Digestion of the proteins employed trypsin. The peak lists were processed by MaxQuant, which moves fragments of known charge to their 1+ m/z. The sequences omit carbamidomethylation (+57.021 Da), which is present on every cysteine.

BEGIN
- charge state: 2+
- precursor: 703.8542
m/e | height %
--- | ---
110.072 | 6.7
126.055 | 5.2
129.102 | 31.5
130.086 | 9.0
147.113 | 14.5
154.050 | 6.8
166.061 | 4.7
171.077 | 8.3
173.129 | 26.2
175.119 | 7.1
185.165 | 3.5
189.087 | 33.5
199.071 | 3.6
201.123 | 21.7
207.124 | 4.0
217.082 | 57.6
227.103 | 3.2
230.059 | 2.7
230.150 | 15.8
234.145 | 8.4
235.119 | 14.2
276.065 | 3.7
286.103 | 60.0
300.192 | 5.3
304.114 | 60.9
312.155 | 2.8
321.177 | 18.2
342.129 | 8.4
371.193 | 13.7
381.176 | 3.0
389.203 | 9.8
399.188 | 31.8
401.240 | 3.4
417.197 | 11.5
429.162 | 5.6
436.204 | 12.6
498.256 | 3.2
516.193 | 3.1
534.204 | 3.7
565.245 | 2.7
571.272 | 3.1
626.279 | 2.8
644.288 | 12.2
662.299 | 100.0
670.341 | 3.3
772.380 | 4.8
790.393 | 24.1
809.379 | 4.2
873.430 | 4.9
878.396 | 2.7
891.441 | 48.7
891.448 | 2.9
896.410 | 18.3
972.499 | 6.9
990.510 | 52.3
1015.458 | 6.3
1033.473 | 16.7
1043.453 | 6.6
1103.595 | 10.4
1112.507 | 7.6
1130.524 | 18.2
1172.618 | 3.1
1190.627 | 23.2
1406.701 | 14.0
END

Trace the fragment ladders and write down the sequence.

The precursor, m/z 703.8542 with charge state 2+, has neutral mass 1405.694 Da.

The y series goes from the C-terminus, and its starting value is water plus a proton (19.018):
y1 147.113: +128.095 = K
y2 234.145: +87.032 = S
y3 321.177: +87.032 = S
y4 436.204: +115.027 = D
y5 565.245: +129.041 = E
y6 662.299: +97.054 = P
y7 790.393: +128.094 = K
y8 891.441: +101.048 = T
y9 990.510: +99.069 = V
y10 1103.595: +113.085 = L/I
y11 1190.627: +87.032 = S
Taking the last y ion from MH+ leaves 216.07 = a gap that could be D + T, or E + S

b ions in order from the N-terminus, measured from a proton (1.007):
b2 217.082: +216.075 = a gap that could be D + T, or E + S
b3 304.114: +87.032 = S
b4 417.197: +113.083 = L/I

That gives [216.075]SLVTKPEDSSK; these steps do not settle the rest. I and L are not distinguished.

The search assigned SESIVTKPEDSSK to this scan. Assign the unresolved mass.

216.075 = SE (calculated 216.075)
The peptide's calculated mass is 1405.694 Da.

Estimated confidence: very strong
Explained peaks:
129.102: y1-H2O
130.086: y1-NH3
147.113: y1
173.129: internal-SI-CO
189.087: a2
199.071: b2-H2O
201.123: internal-SI
217.082: b2
227.103: internal-PE
230.150: internal-TK
234.145: y2
286.103: b3-H2O
300.192: internal-SIV
304.114: b3
321.177: y3
342.129: internal-PED
389.203: a4
399.188: b4-H2O
401.240: internal-SIVT
417.197: b4
429.162: internal-PEDS
436.204: y4
498.256: b5-H2O
516.193: internal-PEDSS
565.245: y5
644.288: y6-H2O
662.299: y6
772.380: y7-H2O
790.393: y7
873.430: y8-H2O
891.441: y8
972.499: y9-H2O
990.510: y9
1103.595: y10
1172.618: y11-H2O
1190.627: y11
1406.701: p